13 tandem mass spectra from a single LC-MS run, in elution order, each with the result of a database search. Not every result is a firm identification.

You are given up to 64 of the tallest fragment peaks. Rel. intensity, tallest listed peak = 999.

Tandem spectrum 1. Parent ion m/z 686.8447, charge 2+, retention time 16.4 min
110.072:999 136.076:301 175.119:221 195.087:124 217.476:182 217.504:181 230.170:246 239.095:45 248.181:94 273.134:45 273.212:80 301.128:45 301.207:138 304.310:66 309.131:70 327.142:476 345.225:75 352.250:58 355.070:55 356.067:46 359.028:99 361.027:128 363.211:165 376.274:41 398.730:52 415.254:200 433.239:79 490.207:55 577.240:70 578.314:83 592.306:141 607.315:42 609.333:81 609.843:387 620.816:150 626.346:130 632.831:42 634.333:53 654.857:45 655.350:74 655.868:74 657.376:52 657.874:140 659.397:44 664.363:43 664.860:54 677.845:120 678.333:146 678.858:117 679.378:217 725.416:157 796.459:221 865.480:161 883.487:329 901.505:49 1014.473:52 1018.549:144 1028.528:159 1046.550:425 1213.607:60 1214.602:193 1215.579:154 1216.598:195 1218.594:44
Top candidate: [+229.1629]-ANPNVASYHGN
Conf.: almost certain, 99%
Fragment ions: y3+ at 327.142; y4+ at 490.207; y5+ at 577.240; b1+ at 301.207; b2+ at 415.254; b4+ at 626.346; b5+ at 725.416; b6+ at 796.459; b7+ at 883.487; b8+ at 1046.550; b9++ at 592.306; b10++ at 620.816; y3-H2O+ at 309.131; b7-H2O+ at 865.480; b8-H2O+ at 1028.528; a1+ at 273.212; a8+ at 1018.549; p-H2O++ at 677.845; p-NH3++ at 678.333; internal HG at 195.087; internal YH-CO at 273.134; internal YH at 301.128; Imm-H at 110.072; Imm-Y at 136.076; tag ion at 230.170

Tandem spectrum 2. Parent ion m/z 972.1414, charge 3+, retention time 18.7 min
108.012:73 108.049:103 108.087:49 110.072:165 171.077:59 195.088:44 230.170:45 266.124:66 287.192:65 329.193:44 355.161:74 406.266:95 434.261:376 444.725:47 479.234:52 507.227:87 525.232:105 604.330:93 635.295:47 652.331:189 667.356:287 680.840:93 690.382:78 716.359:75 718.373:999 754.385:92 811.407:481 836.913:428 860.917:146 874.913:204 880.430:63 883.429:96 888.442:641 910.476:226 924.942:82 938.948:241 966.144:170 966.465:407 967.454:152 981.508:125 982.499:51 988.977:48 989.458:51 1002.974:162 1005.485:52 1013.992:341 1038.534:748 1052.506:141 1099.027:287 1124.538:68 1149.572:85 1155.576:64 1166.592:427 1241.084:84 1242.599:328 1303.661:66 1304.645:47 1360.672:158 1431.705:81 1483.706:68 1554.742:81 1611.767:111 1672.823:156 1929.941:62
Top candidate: [+229.1629]-GFP[+15.9949]GNP[+15.9949]GPP[+15.9949]GSP[+15.9949]GAAGHQGAVGSP[+15.9949]GPAGPR
Conf.: more likely than not, 65%
Competing matches: something unlisted, less likely, 35%
Fragment ions: y3+ at 329.193; y7+ at 667.356; y8+ at 754.385; y9+ at 811.407; y10+ at 910.476; y11+ at 981.508; y12+ at 1038.534; y13+ at 1166.592; y14+ at 1303.661; y14++ at 652.331; y15+ at 1360.672; y15++ at 680.840; y16+ at 1431.705; y16++ at 716.359; y19+ at 1672.823; y19++ at 836.913; y20++ at 880.430; y23++ at 1013.992; y25++ at 1099.027; y28++ at 1241.084; b1+ at 287.192; b2+ at 434.261; b4+ at 604.330; b5+ at 718.373; b7+ at 888.442; b10+ at 1155.576; b11+ at 1242.599; b14+ at 1483.706; b15+ at 1554.742; b16+ at 1611.767; b17++ at 874.913; b18++ at 938.948; b19++ at 967.454; b20++ at 1002.974; b21++ at 1052.506; b23++ at 1124.538; y13-NH3+ at 1149.572; y23-NH3++ at 1005.485; a2+ at 406.266; a5+ at 690.382; p-H2O+++ at 966.144; p-NH3+++ at 966.465; internal P[+15.9949]G at 171.077; internal GH at 195.088; internal HQ at 266.124; internal PP[+15.9949]GS at 355.161; internal P[+15.9949]GPP[+15.9949]GS at 525.232; Imm-H at 110.072; tag ion at 230.170

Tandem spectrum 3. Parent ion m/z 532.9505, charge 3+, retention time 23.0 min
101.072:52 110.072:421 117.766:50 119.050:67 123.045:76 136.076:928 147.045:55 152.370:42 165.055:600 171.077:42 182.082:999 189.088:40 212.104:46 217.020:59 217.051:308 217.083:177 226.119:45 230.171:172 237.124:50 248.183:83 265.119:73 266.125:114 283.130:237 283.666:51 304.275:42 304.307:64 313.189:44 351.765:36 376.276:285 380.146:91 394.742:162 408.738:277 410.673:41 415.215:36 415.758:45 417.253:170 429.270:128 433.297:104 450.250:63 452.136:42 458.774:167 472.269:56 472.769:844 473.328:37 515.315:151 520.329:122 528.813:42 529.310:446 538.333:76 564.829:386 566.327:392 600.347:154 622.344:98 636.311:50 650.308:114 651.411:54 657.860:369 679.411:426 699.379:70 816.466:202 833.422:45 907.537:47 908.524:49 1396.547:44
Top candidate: [+229.1629]-AQHLHQLAADTY
Conf.: almost certain, 99%
Fragment ions: y1+ at 182.082; y2+ at 283.130; b2+ at 429.270; b3+ at 566.327; b3++ at 283.666; b4+ at 679.411; b5+ at 816.466; b5++ at 408.738; b6++ at 472.769; b7++ at 529.310; b8++ at 564.829; b9++ at 600.347; b10++ at 657.860; y2-H2O+ at 265.119; y3-H2O+ at 380.146; b11-H2O++ at 699.379; a3+ at 538.333; a4+ at 651.411; internal DT-CO at 189.088; internal DT at 217.083; internal QH at 266.125; internal QLA at 313.189; internal HQLA at 450.250; Imm-Q at 101.072; Imm-H at 110.072; Imm-Y at 136.076; tag ion at 230.171

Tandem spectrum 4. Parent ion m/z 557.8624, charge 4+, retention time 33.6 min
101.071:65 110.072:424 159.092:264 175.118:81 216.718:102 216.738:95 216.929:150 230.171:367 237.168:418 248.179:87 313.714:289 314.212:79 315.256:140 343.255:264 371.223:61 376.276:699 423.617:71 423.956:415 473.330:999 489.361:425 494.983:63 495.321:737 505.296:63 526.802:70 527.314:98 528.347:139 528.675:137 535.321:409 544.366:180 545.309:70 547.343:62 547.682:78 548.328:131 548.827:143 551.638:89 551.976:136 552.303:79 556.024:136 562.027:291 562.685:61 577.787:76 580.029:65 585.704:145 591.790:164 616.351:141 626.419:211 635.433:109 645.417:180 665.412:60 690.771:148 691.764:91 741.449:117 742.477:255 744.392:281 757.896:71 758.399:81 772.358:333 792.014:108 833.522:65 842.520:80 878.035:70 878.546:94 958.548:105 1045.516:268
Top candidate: [+229.1629]-LK[+229.1629]K[+229.1629]PDVDVTAPK[+229.1629] as its M+1 isotope
Conf.: almost certain, 99%
Fragment ions: y1+ at 376.276; y2+ at 473.330; y2++ at 237.168; y3+ at 544.366; y4+ at 645.417; b1+ at 343.255; b5++ at 635.433; b5+++ at 423.956; b7++ at 742.477; b7+++ at 495.321; b8++ at 792.014; b8+++ at 528.347; b9+++ at 562.027; b10+++ at 585.704; b5-H2O++ at 626.419; a1+ at 315.256; tag ion at 230.171

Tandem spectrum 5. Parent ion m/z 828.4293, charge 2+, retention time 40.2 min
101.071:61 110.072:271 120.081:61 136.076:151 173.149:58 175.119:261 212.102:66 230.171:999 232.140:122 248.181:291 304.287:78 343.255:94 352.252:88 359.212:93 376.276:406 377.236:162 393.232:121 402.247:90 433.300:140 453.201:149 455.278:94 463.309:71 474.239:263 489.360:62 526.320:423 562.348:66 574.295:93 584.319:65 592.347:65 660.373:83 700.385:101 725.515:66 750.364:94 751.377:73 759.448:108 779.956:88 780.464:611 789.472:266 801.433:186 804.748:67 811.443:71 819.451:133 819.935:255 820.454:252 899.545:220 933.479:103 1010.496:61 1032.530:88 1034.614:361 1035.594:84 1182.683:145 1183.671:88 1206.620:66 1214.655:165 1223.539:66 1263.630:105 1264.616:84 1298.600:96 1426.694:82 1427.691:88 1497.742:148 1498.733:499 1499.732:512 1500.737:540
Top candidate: [+229.1629]-YFQFQEEGK[+229.1629] + a sodium ion in place of a proton (+21.982 Da) (site open)
Conf.: less likely, 30%
Competing matches: something unlisted, more likely than not, 70%
Fragment ions: y1+ at 376.276; y2+ at 433.300; y3+ at 562.348; y8+ at 1263.630; b1+ at 393.232; b7+ at 1223.539; Imm-Q at 101.071; Imm-F at 120.081; Imm-Y at 136.076; tag ion at 230.171

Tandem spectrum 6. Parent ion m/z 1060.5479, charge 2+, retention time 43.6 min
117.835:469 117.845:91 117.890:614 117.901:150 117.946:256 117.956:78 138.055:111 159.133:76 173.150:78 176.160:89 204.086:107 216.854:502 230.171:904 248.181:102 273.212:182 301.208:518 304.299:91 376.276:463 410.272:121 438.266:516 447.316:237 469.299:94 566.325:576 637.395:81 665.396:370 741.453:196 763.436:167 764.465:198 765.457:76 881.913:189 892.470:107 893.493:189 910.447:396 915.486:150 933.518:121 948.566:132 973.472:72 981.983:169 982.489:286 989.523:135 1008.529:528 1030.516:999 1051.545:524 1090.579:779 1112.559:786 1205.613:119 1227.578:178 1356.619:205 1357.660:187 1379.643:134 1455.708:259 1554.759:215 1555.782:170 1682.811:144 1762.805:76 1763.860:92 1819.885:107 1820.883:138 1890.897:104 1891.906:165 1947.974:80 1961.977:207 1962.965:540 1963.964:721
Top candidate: [+229.1629]-AHQVVEDGYEFFAK[+229.1629] with a sodium ion in place of a proton (+21.982 Da); the site is not settled
Conf.: highly likely, 90%
Fragment ions: y1+ at 376.276; y2+ at 447.316; y4+ at 741.453; y5+ at 892.470; y7+ at 1112.559; y8+ at 1227.578; y9+ at 1356.619; y10+ at 1455.708; y11+ at 1554.759; y12+ at 1682.811; y13+ at 1819.885; y13++ at 910.447; b1+ at 301.208; b2+ at 438.266; b3+ at 566.325; b4+ at 665.396; b5+ at 764.465; b6+ at 893.493; b7+ at 1008.529; b10+ at 1379.643; a1+ at 273.212; a2+ at 410.272; a4+ at 637.395; p-H2O++ at 1051.545; tag ion at 230.171; y13+ isotope at 1820.883

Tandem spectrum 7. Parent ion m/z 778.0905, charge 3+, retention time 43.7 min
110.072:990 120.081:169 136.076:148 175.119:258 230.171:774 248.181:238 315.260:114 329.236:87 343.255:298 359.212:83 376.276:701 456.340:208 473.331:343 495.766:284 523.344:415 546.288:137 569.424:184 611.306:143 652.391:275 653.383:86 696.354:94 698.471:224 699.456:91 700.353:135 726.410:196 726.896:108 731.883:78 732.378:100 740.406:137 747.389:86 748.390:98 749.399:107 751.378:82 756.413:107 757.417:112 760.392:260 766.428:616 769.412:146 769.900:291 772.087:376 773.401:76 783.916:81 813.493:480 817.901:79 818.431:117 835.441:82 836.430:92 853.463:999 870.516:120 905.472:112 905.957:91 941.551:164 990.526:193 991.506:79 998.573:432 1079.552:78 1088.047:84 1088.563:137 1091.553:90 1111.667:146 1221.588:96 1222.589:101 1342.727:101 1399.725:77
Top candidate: [+229.1629]-VLLDHGAGINTHSNEFK[+229.1629] and a sodium ion in place of a proton (+21.982 Da), position not fixed by the fragments
Conf.: highly likely, 90%
Fragment ions: y1+ at 376.276; y2+ at 523.344; y3+ at 652.391; y4+ at 766.428; y5+ at 853.463; y6+ at 990.526; y6++ at 495.766; y7+ at 1091.553; y7++ at 546.288; b1+ at 329.236; b11+ at 1342.727; b12++ at 740.406; b13++ at 783.916; b15++ at 905.472; y4-NH3+ at 749.399; y5-H2O+ at 835.441; y5-NH3+ at 836.430; b12-NH3++ at 731.883; p-H2O+++ at 772.087; Imm-H at 110.072; Imm-F at 120.081; tag ion at 230.171

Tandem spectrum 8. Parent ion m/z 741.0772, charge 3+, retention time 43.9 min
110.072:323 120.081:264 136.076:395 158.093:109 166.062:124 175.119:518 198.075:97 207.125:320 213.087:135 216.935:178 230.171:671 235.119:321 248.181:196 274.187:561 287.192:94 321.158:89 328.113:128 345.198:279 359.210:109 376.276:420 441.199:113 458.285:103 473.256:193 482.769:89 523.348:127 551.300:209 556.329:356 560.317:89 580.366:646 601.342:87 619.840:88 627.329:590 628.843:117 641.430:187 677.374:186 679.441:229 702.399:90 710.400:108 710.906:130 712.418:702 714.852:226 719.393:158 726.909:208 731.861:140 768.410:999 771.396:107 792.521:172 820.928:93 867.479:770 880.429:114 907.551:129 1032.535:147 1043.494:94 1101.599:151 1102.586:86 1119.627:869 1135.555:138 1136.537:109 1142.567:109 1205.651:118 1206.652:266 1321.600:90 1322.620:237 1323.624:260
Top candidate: [+229.1629]-GPATPDVPHPDDLVGFK[+229.1629] as its M+1 isotope
Conf.: almost certain, 99%
Fragment ions: y1+ at 376.276; y2+ at 523.348; y3+ at 580.366; y4+ at 679.441; y5+ at 792.521; y6+ at 907.551; y8+ at 1119.627; y8++ at 560.317; y9++ at 628.843; y10++ at 677.374; y11++ at 726.909; b1+ at 287.192; b4+ at 556.329; b6+ at 768.410; b7+ at 867.479; b9+ at 1101.599; b9++ at 551.300; b12++ at 714.852; b13++ at 771.396; b14++ at 820.928; y9-H2O++ at 619.840; internal PH-CO at 207.125; internal PD at 213.087; internal PH at 235.119; internal PDD at 328.113; internal PDDL at 441.199; Imm-H at 110.072; Imm-F at 120.081; tag ion at 230.171

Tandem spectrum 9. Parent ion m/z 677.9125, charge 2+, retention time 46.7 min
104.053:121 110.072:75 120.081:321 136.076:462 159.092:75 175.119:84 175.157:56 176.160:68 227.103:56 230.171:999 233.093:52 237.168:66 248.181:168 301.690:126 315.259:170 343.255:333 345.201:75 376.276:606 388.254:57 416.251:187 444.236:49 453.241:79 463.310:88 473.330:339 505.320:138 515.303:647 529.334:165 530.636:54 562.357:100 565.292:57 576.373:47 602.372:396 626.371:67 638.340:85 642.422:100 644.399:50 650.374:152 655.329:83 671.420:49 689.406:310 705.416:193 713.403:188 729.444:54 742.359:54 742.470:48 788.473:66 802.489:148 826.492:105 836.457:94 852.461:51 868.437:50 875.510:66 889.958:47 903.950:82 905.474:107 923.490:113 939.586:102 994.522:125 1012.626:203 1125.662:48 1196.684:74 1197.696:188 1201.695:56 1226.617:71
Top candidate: [+229.1629]-WLISYSK[+229.1629]
Conf.: almost certain, 99%
Fragment ions: y1+ at 376.276; y2+ at 463.310; y3+ at 626.371; y4+ at 713.403; y5+ at 826.492; y6+ at 939.586; b1+ at 416.251; b2+ at 529.334; b3+ at 642.422; b4+ at 729.444; a1+ at 388.254; Imm-Y at 136.076; Imm-W at 159.092; tag ion at 230.171

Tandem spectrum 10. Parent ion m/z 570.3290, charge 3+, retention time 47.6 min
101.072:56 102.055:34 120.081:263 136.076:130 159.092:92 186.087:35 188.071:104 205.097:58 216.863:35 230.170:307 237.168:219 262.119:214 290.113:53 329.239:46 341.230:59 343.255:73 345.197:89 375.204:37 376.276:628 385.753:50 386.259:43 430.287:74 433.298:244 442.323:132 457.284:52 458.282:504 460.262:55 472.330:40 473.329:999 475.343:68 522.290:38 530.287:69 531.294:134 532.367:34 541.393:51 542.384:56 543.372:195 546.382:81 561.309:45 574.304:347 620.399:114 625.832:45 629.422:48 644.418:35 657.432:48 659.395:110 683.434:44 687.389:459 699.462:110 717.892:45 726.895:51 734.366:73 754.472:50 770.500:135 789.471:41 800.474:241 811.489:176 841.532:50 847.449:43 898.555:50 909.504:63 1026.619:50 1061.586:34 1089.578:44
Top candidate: [+229.1629]-TENLLGS[-18.0106]YFPK[+229.1629]
Conf.: highly likely, 85%
Competing matches: something unlisted, less likely, 15%
Fragment ions: y1+ at 376.276; y2+ at 473.329; y2++ at 237.168; y3+ at 620.399; y6+ at 909.504; b2+ at 460.262; b3+ at 574.304; b4+ at 687.389; b5+ at 800.474; b8+ at 1089.578; a4+ at 659.395; a8+ at 1061.586; internal GS[-18.0106]Y at 290.113; Imm-E at 102.055; Imm-F at 120.081; Imm-Y at 136.076; tag ion at 230.170

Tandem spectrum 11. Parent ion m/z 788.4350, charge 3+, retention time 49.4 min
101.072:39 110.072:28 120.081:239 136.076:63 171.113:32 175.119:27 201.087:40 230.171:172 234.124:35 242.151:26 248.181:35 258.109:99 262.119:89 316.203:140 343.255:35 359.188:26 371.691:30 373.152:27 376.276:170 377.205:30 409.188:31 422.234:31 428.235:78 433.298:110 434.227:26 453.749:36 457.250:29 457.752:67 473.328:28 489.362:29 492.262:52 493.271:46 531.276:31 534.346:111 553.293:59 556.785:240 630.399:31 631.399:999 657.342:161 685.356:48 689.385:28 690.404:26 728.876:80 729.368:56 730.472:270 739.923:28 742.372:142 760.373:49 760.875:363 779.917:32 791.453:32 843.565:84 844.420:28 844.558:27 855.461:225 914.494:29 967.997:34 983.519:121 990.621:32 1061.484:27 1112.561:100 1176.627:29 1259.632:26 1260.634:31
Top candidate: [+229.1629]-M[+15.9949]GPPGGLQEFNFIVPTGK[+229.1629]
Conf.: almost certain, 99%
Fragment ions: y1+ at 376.276; y2+ at 433.298; y3+ at 534.346; y4+ at 631.399; y4++ at 316.203; y5+ at 730.472; y7+ at 990.621; b1+ at 377.205; b2+ at 434.227; b3+ at 531.276; b5+ at 685.356; b6+ at 742.372; b7+ at 855.461; b8+ at 983.519; b9+ at 1112.561; b10+ at 1259.632; internal GL at 171.113; internal FN-CO at 234.124; internal LQ at 242.151; internal QE at 258.109; internal FN at 262.119; internal FNF at 409.188; Imm-Q at 101.072; Imm-F at 120.081; tag ion at 230.171; b10+ isotope at 1260.634

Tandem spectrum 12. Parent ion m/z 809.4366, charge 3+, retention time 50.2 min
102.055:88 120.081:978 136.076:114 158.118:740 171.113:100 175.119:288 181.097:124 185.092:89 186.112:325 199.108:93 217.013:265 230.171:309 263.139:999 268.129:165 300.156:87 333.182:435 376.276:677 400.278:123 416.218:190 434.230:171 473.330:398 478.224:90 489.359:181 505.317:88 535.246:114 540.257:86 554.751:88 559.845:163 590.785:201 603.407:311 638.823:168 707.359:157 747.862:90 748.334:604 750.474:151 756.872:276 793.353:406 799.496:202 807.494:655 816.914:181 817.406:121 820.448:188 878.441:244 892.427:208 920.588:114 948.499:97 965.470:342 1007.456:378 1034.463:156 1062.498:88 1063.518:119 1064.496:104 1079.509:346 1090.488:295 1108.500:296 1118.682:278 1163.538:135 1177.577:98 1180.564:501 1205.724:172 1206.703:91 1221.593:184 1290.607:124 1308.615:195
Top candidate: [+229.1629]-FN[+0.9840]GEDVDTISPTLGFNIK[+229.1629]
Conf.: highly likely, 95%
Fragment ions: y1+ at 376.276; y2+ at 489.359; y3+ at 603.407; y4+ at 750.474; y5+ at 807.494; y6+ at 920.588; y8+ at 1118.682; y8++ at 559.845; y9+ at 1205.724; b5+ at 793.353; b6+ at 892.427; b7+ at 1007.456; b8+ at 1108.500; b9+ at 1221.593; b10+ at 1308.615; b8-H2O+ at 1090.488; b10-H2O+ at 1290.607; Imm-E at 102.055; Imm-F at 120.081; tag ion at 230.171

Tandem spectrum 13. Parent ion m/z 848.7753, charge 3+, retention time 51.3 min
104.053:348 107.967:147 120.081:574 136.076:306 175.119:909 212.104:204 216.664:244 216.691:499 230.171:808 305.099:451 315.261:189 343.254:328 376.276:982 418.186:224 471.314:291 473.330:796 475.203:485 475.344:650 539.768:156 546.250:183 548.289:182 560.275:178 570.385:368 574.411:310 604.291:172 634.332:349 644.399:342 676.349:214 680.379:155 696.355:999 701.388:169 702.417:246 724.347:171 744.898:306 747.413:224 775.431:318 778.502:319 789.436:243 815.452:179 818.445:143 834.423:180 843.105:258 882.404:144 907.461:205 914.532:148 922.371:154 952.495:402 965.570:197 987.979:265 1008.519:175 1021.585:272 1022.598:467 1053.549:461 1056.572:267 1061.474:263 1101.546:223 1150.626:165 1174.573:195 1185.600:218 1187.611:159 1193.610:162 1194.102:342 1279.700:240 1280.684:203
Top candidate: unknown

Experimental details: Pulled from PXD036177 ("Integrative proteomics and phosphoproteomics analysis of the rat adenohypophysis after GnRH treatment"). Derived from Rattus norvegicus. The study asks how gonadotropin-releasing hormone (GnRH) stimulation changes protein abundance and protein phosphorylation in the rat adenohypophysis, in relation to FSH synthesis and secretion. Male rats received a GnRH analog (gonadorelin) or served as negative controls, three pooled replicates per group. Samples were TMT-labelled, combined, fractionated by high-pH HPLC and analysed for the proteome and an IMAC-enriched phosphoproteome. Experimental condition: material: adenohypophysis; multiplexed conditions: negative control and GnRH (gonadorelin) treated. The digest was prepared with trypsin. Data were collected with HCD fragmentation on Q Exactive HF.